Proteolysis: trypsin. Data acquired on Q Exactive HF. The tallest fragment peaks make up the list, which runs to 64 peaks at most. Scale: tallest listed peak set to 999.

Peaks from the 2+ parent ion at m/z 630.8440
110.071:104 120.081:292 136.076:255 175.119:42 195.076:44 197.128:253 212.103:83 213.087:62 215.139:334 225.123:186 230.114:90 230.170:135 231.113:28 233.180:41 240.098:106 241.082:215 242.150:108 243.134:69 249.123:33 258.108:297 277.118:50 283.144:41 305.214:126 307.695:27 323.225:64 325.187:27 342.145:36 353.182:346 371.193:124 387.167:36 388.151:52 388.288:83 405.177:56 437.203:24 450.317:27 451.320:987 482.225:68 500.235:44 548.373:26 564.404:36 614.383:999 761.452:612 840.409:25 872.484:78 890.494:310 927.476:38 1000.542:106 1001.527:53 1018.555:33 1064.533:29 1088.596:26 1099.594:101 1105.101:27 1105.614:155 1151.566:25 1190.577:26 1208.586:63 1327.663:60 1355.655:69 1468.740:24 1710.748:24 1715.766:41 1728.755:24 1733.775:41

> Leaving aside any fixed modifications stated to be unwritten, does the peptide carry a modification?
Yes, namely a TMTpro tag on K7.

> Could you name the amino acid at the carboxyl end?
Lysine (K).

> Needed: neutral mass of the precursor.
It comes to 1259.673 Da, via (m/z − 1.00728) × 2.

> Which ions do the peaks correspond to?
451.320 is y1+ +K(tmtpro); 614.383 is y2+ +Y; 761.452 is y3+ +F; 890.494 is y4+ +E; 1018.555 is y5+ +Q; 243.134 is b2+ +EL; 371.193 is b3+ +Q; 500.235 is b4+ +E; 872.484 is y4-H2O+; 1000.542 is y5-H2O+; 1001.527 is y5-NH3+; 225.123 is b2-H2O+; 353.182 is b3-H2O+; 482.225 is b4-H2O+; 215.139 is a2+; 230.114 is internal-QE-CO; 240.098 is internal-QE-H2O; 242.150 is internal-LQ; 249.123 is internal-EF-CO; 258.108 is internal-QE; 277.118 is internal-EF; 387.167 is internal-QEF-H2O; 405.177 is internal-QEF; 120.081 is immonium F; 136.076 is immonium Y; 305.214 is tag ion

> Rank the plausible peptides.
ELQEFYK(tmtpro)
Est. probability: 99%
Competing matches: none

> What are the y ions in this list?
y1, y2, y3, y4 and y5.

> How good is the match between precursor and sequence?
Error in ppm: +1.0 (calculated m/z 630.8434).

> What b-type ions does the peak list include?
b2, b3 and b4.